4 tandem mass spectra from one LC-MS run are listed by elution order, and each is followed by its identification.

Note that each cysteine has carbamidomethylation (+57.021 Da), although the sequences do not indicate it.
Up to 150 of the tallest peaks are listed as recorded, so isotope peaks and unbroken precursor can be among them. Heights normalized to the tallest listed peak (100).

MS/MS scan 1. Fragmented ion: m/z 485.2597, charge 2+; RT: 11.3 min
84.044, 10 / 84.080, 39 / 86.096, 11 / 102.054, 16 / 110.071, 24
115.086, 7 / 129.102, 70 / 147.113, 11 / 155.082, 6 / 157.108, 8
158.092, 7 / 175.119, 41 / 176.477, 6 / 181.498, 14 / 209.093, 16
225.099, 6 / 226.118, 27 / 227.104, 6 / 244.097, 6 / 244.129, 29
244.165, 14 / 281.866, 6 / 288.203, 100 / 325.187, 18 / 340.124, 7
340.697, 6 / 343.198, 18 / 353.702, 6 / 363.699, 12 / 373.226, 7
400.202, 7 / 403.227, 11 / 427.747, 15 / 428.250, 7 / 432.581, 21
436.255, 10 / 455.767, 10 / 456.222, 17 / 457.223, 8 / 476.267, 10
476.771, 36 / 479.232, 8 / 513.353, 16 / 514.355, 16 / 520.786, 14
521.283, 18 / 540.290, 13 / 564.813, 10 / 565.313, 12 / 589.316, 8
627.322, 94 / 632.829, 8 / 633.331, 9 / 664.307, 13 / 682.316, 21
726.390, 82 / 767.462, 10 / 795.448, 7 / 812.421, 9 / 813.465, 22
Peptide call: DKVSHDIR [very high]
Marked peaks:
84.080: Imm-K-NH3
86.096: Imm-L/I
110.071: Imm-H
157.108: y1-H2O
158.092: y1-NH3
175.119: y1
225.099: internal SH
226.118: b2-H2O
227.104: b2-NH3
244.129: b2
288.203: y2
325.187: b3-H2O
340.124: internal SHD
343.198: b3
363.699: y6^2+
403.227: y3
427.747: y7^2+
428.250: y7^2+ isotope
540.290: y4
627.322: y5
664.307: b6-H2O
682.316: b6
726.390: y6

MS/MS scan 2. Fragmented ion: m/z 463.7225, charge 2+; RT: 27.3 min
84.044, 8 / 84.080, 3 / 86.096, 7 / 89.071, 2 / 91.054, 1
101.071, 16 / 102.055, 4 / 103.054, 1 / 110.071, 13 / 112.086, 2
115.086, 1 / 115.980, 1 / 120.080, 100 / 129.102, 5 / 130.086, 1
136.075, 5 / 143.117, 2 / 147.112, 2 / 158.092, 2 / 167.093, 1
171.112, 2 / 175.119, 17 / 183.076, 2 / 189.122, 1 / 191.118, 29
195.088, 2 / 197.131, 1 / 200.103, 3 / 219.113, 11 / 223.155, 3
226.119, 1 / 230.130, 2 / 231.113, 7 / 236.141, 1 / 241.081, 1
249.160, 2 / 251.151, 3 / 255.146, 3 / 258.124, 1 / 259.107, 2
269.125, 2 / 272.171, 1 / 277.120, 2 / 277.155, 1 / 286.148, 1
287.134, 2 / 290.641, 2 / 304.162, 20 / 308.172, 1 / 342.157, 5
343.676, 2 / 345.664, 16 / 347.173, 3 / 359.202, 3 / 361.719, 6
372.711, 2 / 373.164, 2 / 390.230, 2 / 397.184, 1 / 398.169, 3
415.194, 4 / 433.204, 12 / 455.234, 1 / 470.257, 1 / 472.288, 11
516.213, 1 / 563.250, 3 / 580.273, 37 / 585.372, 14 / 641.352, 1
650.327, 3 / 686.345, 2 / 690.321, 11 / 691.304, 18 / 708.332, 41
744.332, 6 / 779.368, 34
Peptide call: FAQFEER [very high]
Marked peaks:
84.044: Imm-E-H2O
101.071: Imm-Q
102.055: Imm-E
112.086: Imm-R-NH3
120.080: Imm-F
158.092: y1-NH3
175.119: y1
191.118: a2
200.103: internal AQ
219.113: b2
259.107: internal FE-H2O
277.120: internal FE
286.148: y2-H2O
287.134: y2-NH3
290.641: y4^2+
304.162: y2
345.664: y5-H2O^2+
347.173: b3
415.194: y3-H2O
433.204: y3
563.250: y4-NH3
580.273: y4
690.321: y5-H2O
691.304: y5-NH3
708.332: y5
779.368: y6

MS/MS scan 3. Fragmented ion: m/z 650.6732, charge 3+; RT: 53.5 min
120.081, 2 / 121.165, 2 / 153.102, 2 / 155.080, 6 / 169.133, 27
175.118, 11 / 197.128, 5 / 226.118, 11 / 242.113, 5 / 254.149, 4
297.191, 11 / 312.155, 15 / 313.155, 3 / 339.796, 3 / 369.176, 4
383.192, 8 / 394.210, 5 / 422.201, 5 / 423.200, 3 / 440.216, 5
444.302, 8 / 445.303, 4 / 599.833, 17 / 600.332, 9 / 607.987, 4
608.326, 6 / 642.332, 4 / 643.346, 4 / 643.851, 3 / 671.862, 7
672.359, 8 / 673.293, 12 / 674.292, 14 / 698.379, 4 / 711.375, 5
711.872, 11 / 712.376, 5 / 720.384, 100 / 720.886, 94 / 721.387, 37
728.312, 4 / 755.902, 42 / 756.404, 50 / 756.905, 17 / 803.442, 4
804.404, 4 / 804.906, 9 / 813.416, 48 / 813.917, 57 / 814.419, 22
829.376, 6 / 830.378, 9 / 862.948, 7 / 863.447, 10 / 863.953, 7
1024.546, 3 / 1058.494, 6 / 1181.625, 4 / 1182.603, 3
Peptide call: AGPVDAPGSPGVETVGDLRR [high]
Marked peaks:
155.080: internal GP
169.133: internal PV-CO
175.118: y1
197.128: internal PV
226.118: b3
242.113: internal PGS
254.149: internal GPV
312.155: internal PVD
313.155: internal PVD isotope
369.176: internal GPVD
383.192: internal PVDA
422.201: b5-H2O
440.216: b5
444.302: y3
445.303: y3 isotope
599.833: y11^2+
600.332: y11^2+ isotope
607.987: y18^3+
608.326: y18^3+ isotope
643.346: y12^2+
643.851: y12^2+ isotope
671.862: y13^2+
672.359: y13^2+ isotope
711.375: y14-H2O^2+
711.872: y14-NH3^2+
712.376: y14-NH3^2+ isotope
720.384: y14^2+
720.886: y14^2+ isotope
721.387: y14^2+ 2nd isotope
755.902: y15^2+
756.404: y15^2+ isotope
756.905: y15^2+ 2nd isotope
804.404: y16-H2O^2+
804.906: y16-NH3^2+
813.416: y16^2+
813.917: y16^2+ isotope
814.419: y16^2+ 2nd isotope
862.948: y17^2+
863.447: y17^2+ isotope
863.953: y17^2+ 2nd isotope
1181.625: y11-NH3

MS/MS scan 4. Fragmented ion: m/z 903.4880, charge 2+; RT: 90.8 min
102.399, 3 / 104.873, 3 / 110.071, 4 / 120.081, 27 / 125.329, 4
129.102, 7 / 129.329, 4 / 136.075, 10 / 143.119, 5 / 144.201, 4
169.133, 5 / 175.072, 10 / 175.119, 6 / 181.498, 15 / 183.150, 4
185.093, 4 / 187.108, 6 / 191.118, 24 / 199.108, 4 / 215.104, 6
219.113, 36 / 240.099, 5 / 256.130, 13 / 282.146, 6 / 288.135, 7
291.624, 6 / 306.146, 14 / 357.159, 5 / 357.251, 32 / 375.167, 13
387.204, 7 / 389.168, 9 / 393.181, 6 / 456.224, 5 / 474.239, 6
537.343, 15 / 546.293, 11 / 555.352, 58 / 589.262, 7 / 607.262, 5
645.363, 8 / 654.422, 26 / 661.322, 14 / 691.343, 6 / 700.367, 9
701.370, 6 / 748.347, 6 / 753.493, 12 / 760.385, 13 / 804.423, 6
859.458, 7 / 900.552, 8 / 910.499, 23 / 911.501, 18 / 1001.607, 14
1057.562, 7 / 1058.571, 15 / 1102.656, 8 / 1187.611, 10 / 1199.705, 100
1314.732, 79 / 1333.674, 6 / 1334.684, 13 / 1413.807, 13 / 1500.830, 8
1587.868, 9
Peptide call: FASSVDPTTFVVPTPLK [very high]
Marked peaks:
120.081: Imm-F
129.102: y1-H2O
175.072: internal SS
187.108: internal SV
191.118: a2
199.108: internal PT
215.104: internal VD
219.113: b2
288.135: b3-H2O
306.146: b3
357.251: y3
375.167: b4-H2O
389.168: internal SSVD
393.181: b4
474.239: b5-H2O
537.343: y5-H2O
546.293: internal PTTFV
555.352: y5
589.262: b6-H2O
645.363: internal PTTFVV
654.422: y6
753.493: y7
900.552: y8
1001.607: y9
1102.656: y10
1199.705: y11
1314.732: y12
1413.807: y13
1500.830: y14
1587.868: y15

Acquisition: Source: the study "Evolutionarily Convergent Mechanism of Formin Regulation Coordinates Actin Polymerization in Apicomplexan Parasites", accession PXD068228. The origin of the sample is Toxoplasma gondii ME49. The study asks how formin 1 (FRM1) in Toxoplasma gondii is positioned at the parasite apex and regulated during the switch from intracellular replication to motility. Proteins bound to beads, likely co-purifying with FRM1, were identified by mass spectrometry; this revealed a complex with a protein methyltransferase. Sample conditions: strain: ME49; extract: in-gel tryptic digest. Cleavage enzyme: trypsin. Spectrometer: Orbitrap Eclipse.